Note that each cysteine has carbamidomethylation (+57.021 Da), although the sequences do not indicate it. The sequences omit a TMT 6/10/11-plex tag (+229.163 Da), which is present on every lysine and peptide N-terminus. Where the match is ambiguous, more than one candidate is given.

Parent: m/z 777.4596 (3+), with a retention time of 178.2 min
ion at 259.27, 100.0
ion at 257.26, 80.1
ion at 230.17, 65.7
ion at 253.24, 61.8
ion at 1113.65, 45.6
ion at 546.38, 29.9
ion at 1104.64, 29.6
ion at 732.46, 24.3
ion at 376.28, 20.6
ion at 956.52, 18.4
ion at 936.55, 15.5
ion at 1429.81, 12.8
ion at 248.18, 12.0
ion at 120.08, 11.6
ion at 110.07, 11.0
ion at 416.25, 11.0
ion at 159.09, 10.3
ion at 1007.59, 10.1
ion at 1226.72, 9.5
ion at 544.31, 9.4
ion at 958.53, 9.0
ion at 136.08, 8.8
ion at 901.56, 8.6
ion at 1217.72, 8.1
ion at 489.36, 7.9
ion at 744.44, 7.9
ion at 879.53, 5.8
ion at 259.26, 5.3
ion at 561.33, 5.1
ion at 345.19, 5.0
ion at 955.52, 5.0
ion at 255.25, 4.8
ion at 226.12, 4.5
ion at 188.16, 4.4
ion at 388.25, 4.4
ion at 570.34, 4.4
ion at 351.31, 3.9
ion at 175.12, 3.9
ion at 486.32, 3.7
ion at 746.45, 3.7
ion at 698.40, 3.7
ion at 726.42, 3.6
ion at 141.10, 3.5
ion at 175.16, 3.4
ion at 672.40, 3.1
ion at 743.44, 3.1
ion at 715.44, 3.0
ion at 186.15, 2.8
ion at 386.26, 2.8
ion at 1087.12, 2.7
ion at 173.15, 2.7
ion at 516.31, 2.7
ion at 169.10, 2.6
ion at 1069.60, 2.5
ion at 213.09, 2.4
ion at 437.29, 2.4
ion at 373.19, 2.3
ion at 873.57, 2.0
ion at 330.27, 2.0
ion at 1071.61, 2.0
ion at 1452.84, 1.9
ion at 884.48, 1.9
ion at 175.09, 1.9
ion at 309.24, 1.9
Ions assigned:
m/z 376.28: y1
m/z 489.36: y2
m/z 546.38: y3
m/z 732.46: y4
m/z 879.53: y5
m/z 936.55: y6
m/z 1007.59: y7
m/z 1104.64: y8
m/z 1217.72: y9
m/z 1429.81: y11
m/z 416.25: b1
m/z 544.31: b2
m/z 901.56: b3
m/z 1113.65: b5
m/z 1226.72: b6
m/z 726.42: b9²⁺
m/z 715.44: y4-NH3
m/z 884.48: b11-NH3²⁺
m/z 388.25: a1
m/z 516.31: a2
m/z 873.57: a3
m/z 226.12: int(PAG)
m/z 373.19: int(PAGF)
m/z 570.34: int(KPD)
m/z 698.40: int(QKPD)
m/z 120.08: imm. F
m/z 159.09: imm. W
m/z 230.17: intact tag
Likeliest peptide: WQKPDLPAGFWGLK
Posterior probability: 99%
Other contenders: none
PTMs: only the fixed ones; Elemental formula: C105[13C]12H175N22[15N]3O24; Bond coverage: 12 of 13; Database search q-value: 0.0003; Protein: Uncharacterized protein (MGAL_10B063965, A0A8B6E9W8); Protein positions: 277-290

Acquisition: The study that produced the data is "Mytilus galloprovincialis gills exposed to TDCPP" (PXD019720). The origin of the sample is Mytilus galloprovincialis. Sample conditions: run type: fraction series; material: gills; mixed conditions: control, solvent control (acetone) and TDCPP 10 µg/L at 7 and 28 days; extract: high pH reversed-phase peptide fraction; fraction: fraction 8. Enzyme used for proteolysis: trypsin. Instrument used: LTQ Orbitrap Elite.